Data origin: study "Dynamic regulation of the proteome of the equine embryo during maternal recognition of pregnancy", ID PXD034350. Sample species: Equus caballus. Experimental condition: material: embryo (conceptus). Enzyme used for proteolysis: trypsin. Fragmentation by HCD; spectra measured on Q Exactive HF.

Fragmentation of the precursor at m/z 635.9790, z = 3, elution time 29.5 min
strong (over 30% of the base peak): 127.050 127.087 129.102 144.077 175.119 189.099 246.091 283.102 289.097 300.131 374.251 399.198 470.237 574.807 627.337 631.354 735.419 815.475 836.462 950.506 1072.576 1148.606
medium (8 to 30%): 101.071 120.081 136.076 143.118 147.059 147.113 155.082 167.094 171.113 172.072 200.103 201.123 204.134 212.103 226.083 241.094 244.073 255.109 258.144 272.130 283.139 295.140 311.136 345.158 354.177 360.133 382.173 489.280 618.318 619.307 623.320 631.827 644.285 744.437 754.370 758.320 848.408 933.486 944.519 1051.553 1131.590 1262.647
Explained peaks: 101.07 immonium Q | 120.08 immonium F | 144.08 a1 | 172.07 b1 | 175.12 y1 | 283.10 b2-17 | 300.13 b2 | 374.25 y3 | 382.17 b3-17 | 399.20 b3 | 470.24 b4 | 489.28 y4 | 735.42 y6 | 754.37 y13^2+ | 836.46 y7 | 933.49 y8-17 | 950.51 y8
Putative peptide: (cam)-NQVAM(ox)NPQNTVFDAKR
Posterior probability: 90%
Calculated mass: 1904.9163 Da
Source protein: Heat shock 70 kDa protein 1-like (HSPA1L, A0A9L0QWJ4)
Protein positions: 794-809
Observed mass: 1904.915 Da
Order taken from the database: M5-Q8, V11-F12, A14-K15